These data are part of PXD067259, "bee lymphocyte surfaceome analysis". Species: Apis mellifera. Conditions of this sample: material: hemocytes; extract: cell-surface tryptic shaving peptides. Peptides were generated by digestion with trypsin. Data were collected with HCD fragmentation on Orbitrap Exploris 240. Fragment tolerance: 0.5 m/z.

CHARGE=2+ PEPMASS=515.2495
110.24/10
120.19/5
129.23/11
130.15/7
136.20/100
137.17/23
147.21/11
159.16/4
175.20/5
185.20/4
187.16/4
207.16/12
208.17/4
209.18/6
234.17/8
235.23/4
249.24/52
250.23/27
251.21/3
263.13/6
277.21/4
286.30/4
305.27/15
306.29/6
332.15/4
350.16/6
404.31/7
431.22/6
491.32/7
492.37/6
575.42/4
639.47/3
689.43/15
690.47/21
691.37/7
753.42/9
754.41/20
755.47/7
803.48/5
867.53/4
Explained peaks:
y1 +K: 147.21
y2 +S: 234.17
y3 +A: 305.27
y4 +V: 404.31
y5 +S: 491.32
y7 +DM[+15.9949]: 753.42
b2 +YI: 277.21
y1-H2O: 129.23
a2: 249.24
Ranking:
1. YIDM[+15.9949]SVASK	99%
Modifications: oxidation on M4; Chemical formula: C44H72N10O16S; Theoretical neutral mass: 1028.4848 Da; Precursor mass error: -0.4 ppm; Explained intensity: 27%; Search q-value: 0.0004; Source protein: Oligomycin sensitivity conferral protein (409236, A0A7M7R5W9); Residues the ladder does not order: Y1-I2, D3-M4